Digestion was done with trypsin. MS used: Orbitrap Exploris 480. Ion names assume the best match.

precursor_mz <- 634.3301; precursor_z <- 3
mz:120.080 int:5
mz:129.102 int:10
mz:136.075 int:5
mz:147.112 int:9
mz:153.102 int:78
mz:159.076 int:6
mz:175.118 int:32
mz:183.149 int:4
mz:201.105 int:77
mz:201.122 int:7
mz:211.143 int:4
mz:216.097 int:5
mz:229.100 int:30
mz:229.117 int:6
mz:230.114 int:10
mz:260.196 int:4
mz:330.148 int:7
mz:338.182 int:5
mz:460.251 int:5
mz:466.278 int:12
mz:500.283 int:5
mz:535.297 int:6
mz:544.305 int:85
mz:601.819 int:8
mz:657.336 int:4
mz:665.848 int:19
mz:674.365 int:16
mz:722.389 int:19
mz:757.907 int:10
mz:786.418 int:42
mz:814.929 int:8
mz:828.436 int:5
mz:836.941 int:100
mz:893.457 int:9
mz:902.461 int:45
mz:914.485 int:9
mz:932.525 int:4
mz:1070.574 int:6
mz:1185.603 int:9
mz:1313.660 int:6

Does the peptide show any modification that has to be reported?
No.

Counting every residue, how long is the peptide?
Residue count: 18.

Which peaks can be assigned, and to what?
- 175.12: y1+ +R
- 674.37: y6+
- 544.31: y10++
- 601.82: y11++ +D
- 665.85: y12++ +Q
- 722.39: y13++ +I
- 757.91: y14++ +A
- 786.42: y15++ +G
- 836.94: y16++ +T
- 902.46: y17++ +M
- 229.10: b2+ +PM
- 330.15: b3+ +T
- 657.34: y6-NH3+
- 914.49: y8-NH3+
- 1070.57: y10-NH3+
- 535.30: y10-H2O++
- 1185.60: y11-NH3+
- 1313.66: y12-NH3+
- 828.44: y16-NH3++
- 893.46: y17-H2O++
- 201.11: a2+
- 159.08: internal TG
- 201.12: internal VT
- 230.11: internal TGA

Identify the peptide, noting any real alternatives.
PMTGAIQDGVTRPMTAVR (secure)

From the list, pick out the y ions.
y1, y6, y10, y11, y12, y13, y14, y15, y16 and y17.